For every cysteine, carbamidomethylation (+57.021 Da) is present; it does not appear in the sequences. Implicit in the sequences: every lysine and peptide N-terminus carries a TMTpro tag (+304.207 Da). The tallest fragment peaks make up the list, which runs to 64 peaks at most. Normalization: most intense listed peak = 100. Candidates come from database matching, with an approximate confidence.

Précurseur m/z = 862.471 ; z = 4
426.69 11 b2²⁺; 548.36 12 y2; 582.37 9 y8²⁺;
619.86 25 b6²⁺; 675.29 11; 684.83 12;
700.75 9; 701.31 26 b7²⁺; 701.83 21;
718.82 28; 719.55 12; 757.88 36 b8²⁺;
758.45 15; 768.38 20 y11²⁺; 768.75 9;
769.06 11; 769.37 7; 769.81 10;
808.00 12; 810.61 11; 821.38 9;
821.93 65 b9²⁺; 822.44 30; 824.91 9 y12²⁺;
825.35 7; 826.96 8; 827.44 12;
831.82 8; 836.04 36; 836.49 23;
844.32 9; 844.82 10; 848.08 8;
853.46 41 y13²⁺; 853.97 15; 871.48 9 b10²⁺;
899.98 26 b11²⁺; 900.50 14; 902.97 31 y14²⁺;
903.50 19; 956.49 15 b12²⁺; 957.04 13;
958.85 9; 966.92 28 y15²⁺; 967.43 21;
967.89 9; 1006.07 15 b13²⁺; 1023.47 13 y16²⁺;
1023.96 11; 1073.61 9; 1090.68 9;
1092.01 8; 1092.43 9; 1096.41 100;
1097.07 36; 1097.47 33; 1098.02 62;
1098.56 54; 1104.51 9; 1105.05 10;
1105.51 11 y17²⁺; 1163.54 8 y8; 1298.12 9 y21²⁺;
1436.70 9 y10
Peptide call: KDEAGEYIQVGIVSWGNGCARPK, secure, 99%
Modifications: only the fixed ones
Chemical formula: C134[13C]21H247N35[15N]6O44S
Share of listed intensity explained: 35%
Cleavages seen: 11 of 22
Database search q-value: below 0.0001
Protein match: Trypsin-like protease (KY5_1984c, A0A291Q5W9)
Taxon: Streptomyces formicae
Neutral mass: 3445.855 Da
Residues the ladder does not order: K1-D2, E3-E6, S14-W15, G16-R21, P22-K23

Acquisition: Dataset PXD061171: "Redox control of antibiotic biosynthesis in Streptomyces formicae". The material is from Streptomyces formicae. Conditions of this sample: material: whole-cell biomass; medium: SFM agar; time: 5 days growth. The proteins were cleaved with trypsin. Instrument used: Orbitrap Eclipse. Fragmentation used: CID. Fragment masses are of low resolution, good to about 0.5 m/z.